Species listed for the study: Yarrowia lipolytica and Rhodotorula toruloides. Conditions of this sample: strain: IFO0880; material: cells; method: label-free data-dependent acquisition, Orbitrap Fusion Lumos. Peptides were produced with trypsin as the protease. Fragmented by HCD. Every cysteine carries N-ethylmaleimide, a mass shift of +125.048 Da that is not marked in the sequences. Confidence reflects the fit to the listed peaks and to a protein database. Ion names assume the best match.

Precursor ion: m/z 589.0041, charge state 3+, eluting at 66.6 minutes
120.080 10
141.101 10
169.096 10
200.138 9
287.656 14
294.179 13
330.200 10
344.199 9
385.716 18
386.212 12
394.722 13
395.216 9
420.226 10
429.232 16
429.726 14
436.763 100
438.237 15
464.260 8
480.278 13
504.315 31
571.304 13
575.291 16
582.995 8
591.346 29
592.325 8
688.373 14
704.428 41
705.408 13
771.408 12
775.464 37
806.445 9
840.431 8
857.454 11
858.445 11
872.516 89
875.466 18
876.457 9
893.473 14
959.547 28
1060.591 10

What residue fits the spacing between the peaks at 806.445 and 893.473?
The residue matching the gap of 87.028 is serine (S), residue mass 87.032.

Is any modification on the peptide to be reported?
No, none to report.

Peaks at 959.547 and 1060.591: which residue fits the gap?
The step is 101.044; threonine (T) has residue mass 101.048 and matches it.

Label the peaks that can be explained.
294.179 is y2 +FK | 504.315 is y4 +PL | 591.346 is y5 +S | 704.428 is y6 +L | 775.464 is y7 +A | 872.516 is y8 +P | 436.763 is y8++ | 959.547 is y9 +S | 480.278 is y9++ | 1060.591 is y10 +T | 464.260 is b4 | 806.445 is b7 +QLT | 893.473 is b8 +S | 575.291 is b5-NH3 | 287.656 is b5-H2O++ | 688.373 is b6-NH3 | 344.199 is b6-H2O++ | 394.722 is b7-H2O++ | 395.216 is b7-NH3++ | 875.466 is b8-H2O | 876.457 is b8-NH3 | 438.237 is b8-H2O++ | 200.138 is a2 | 582.995 is precursor-H2O+++ | 141.101 is internal PA-CO | 169.096 is internal PA | 120.080 is F immonium

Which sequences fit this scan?
- QVVHQLTSPALSPLFK: firm, 99%

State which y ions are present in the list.
y2, y4, y5, y6, y7, y8, y9 and y10.